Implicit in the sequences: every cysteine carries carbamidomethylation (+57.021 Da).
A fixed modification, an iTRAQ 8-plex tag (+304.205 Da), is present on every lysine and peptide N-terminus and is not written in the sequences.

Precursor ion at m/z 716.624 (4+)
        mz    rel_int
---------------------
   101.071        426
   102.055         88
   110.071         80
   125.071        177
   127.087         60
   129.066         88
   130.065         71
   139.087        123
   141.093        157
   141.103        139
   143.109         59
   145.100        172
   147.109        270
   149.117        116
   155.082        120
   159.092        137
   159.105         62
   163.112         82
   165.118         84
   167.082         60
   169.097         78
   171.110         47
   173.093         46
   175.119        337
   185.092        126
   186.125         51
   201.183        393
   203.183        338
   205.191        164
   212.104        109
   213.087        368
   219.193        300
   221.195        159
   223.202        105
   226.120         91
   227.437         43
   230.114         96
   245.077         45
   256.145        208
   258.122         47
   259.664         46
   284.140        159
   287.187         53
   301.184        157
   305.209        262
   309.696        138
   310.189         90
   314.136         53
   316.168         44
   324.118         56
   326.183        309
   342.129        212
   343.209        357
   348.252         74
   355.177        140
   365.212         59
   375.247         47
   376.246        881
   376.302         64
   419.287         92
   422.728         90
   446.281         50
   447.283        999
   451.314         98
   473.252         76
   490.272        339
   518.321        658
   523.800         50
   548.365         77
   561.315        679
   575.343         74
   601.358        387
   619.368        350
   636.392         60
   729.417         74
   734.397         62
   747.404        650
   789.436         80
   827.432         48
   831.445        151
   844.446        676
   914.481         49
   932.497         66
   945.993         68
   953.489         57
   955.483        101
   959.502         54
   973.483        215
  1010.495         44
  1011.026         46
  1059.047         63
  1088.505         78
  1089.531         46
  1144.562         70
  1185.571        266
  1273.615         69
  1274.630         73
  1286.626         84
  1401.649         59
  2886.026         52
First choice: AAATQPDAKDTPDEPWAFPAR (very high)
PTMs: only the fixed ones
Theoretical neutral mass: 2862.4762 Da
Explained intensity: 70%
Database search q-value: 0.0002
Observed mass: 2862.467 Da
Residues whose order the peaks leave open: Q5-P6, A8-K9, P19-A20
Marked peaks: imm(Q) at 101.071, imm(E) at 102.055, PA-CO internal at 141.103, AT-H2O internal at 155.082, imm(W) at 159.092, PA internal at 169.097, AT internal at 173.093, y1+ at 175.119, PD-CO internal at 185.092, TQ-H2O internal at 212.104, PD internal at 213.087, QP internal at 226.120, TQ internal at 230.114, DE internal at 245.077, PW-CO internal at 256.145, WA internal at 258.122, PW internal at 284.140, cleaved tag at 305.209, DTP internal at 314.136, PDE-H2O internal at 324.118, y3-NH3+ at 326.183, PDE internal at 342.129, y3+ at 343.209, a1+ at 348.252, PWA internal at 355.177, b1+ at 376.246, a2+ at 419.287, y7++ at 422.728, b2+ at 447.283, y4-NH3+ at 473.252, y4+ at 490.272, b3+ at 518.321, y5+ at 561.315, b4-H2O+ at 601.358, b4+ at 619.368, b5-H2O+ at 729.417, DAKD internal at 734.397, y6+ at 747.404, b10++ at 789.436, y7-NH3+ at 827.432, b11-NH3++ at 831.445, y7+ at 844.446, PDAKDT internal at 932.497, b13++ at 945.993, y8-H2O+ at 955.483, b7+ at 959.502, y8+ at 973.483, y15++ at 1010.495, b15++ at 1059.047, y9+ at 1088.505, y10+ at 1185.571, y11+ at 1286.626, y12+ at 1401.649

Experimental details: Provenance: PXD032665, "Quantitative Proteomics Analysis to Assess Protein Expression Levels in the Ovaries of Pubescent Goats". Sampled organism(s): Capra hircus. Conditions of this sample: strain: Anhui white goat; material: ovary; itraq mix: prepubertal and pubertal ovaries. Digestion was done with trypsin. The measurements were made on Q Exactive HF.